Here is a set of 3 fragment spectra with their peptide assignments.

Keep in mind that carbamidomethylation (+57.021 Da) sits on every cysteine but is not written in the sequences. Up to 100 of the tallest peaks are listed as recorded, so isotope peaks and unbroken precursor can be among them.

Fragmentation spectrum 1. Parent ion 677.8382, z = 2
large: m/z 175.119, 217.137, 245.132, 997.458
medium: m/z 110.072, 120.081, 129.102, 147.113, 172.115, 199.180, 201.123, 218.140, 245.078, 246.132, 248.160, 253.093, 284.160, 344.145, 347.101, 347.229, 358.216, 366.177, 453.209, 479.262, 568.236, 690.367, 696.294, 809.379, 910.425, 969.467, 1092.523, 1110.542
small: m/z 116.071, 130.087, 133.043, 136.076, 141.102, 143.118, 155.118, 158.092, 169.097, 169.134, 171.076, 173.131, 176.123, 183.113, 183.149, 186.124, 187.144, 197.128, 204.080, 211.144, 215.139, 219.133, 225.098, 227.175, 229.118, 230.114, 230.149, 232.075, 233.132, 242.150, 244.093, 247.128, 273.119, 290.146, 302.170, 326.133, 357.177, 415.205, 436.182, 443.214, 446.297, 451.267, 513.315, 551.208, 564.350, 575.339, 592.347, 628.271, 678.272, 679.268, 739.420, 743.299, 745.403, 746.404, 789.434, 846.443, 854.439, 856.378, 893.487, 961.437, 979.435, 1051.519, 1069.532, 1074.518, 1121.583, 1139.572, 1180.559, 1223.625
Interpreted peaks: 175.119 is y1 +R, 290.146 is y2 +D, 453.209 is y3 +Y, 568.236 is y4 +D, 696.294 is y5 +Q, 809.379 is y6 +L, 910.425 is y7 +T, 997.458 is y8 +S, 1110.542 is y9 +L, 1223.625 is y10 +L, 245.132 is b2 +ML, 358.216 is b3 +L, 1180.559 is b10, 158.092 is y1-NH3, 273.119 is y2-NH3, 436.182 is y3-NH3, 551.208 is y4-NH3, 1092.523 is y9-H2O, 217.137 is a2, 183.113 is int(LS-H2O), 187.144 is int(TL-CO), 197.128 is int(TL-H2O), 199.180 is int(LL-CO), 201.123 is int(LS), 215.139 is int(TL), 227.175 is int(LL), 242.150 is int(LQ), 244.093 is int(QD), 284.160 is int(LST-H2O), 302.170 is int(LST), 357.177 is int(LQD), 136.076 is imm. Y, 176.123 is y1 iso1, 218.140 is a2 iso1
Best hit: MLLSTLQDYDR - 99%
Calculated mass: 1353.6599 Da
Bonds covered: 10 of 10
Stretches of unproven order: none

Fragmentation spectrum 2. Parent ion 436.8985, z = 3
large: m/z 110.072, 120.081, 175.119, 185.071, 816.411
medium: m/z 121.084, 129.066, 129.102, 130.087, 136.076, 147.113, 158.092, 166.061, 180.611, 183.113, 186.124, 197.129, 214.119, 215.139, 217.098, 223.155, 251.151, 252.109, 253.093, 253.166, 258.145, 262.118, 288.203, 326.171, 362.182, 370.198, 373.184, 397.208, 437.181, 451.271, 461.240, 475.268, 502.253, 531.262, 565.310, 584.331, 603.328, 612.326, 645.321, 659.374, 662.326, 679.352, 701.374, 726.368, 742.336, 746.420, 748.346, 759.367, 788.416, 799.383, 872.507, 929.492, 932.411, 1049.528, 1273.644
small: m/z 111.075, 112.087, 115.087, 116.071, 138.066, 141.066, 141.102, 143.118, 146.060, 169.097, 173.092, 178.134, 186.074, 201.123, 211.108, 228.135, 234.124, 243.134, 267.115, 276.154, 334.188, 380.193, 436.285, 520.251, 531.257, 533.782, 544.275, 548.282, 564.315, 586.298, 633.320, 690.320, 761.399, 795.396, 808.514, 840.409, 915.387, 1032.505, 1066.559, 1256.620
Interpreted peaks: 175.119 is y1 +R, 288.203 is y2 +L, 451.271 is y3 +Y, 565.310 is y4 +N, 679.352 is y5 +N, 816.411 is y6 +H, 929.492 is y7 +L, 1066.559 is y8 +H, 533.782 is y8++, 243.134 is b2 +EL, 380.193 is b3 +H, 158.092 is y1-NH3, 548.282 is y4-NH3, 662.326 is y5-NH3, 799.383 is y6-NH3, 1049.528 is y8-NH3, 362.182 is b3-H2O, 475.268 is b4-H2O, 612.326 is b5-H2O, 726.368 is b6-H2O, 840.409 is b7-H2O, 215.139 is a2, 502.253 is int(HLHN), 110.072 is imm. H, 112.087 is imm. R-NH3, 136.076 is imm. Y, 111.075 is imm. H iso1
Best hit: ELHLHNNYLR - 99%
Calculated mass: 1307.6735 Da
Bonds covered: 8 of 9
Stretches of unproven order: E1-L2

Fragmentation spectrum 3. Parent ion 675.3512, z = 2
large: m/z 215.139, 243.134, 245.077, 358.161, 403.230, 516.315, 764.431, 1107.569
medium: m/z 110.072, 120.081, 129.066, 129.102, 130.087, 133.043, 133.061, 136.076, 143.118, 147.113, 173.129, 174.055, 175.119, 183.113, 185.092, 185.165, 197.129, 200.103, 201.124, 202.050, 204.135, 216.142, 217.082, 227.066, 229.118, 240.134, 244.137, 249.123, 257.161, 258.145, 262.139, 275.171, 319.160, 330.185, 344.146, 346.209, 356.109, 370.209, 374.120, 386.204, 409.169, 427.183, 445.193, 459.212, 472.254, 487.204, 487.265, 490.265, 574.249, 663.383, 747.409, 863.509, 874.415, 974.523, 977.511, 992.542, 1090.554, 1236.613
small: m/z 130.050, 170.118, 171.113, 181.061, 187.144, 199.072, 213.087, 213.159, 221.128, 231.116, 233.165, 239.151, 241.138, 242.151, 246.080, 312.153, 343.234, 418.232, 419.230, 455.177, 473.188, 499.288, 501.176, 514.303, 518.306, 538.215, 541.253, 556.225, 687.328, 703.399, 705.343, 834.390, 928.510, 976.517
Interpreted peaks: 147.113 is y1 +K, 275.171 is y2 +Q, 346.209 is y3 +A, 403.230 is y4 +G, 516.315 is y5 +L, 663.383 is y6 +F, 764.431 is y7 +T, 992.542 is y9 +EV, 1107.569 is y10 +D, 1236.613 is y11 +E, 243.134 is b2 +IE, 358.161 is b3 +D, 487.204 is b4 +E, 834.390 is b7 +VTF, 129.102 is y1-H2O, 130.087 is y1-NH3, 257.161 is y2-H2O, 258.145 is y2-NH3, 386.204 is y4-NH3, 499.288 is y5-NH3, 747.409 is y7-NH3, 974.523 is y9-H2O, 215.139 is a2, 459.212 is a4, 129.066 is int(GA), 143.118 is int(LG-CO), 171.113 is int(LG), 173.129 is int(VT-CO), 183.113 is int(VT-H2O), 200.103 is int(AQ), 201.124 is int(VT), 217.082 is int(ED-CO), 221.128 is int(TF-CO), 227.066 is int(ED-H2O), 229.118 is int(EV), 242.151 is int(LGA), 245.077 is int(ED), 249.123 is int(TF), 344.146 is int(DEV), 356.109 is int(EDE-H2O), 370.209 is int(LGAQ), 374.120 is int(EDE), 419.230 is int(TFLG), 445.193 is int(DEVT), 473.188 is int(EDEV), 120.081 is imm. F, 216.142 is a2 iso1, 244.137 is b2 iso1, 246.080 is int(ED) iso1
Best hit: IEDEVTFLGAQK - 99%
Calculated mass: 1348.6874 Da
Bonds covered: 11 of 11
Stretches of unproven order: none

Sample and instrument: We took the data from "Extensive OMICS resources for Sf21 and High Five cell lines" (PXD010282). The study covers Spodoptera frugiperda and Trichoplusia ni. The proteins were cleaved with trypsin. Peaks come from MaxQuant's processed lists, in which most multiply charged fragments are given as 1+.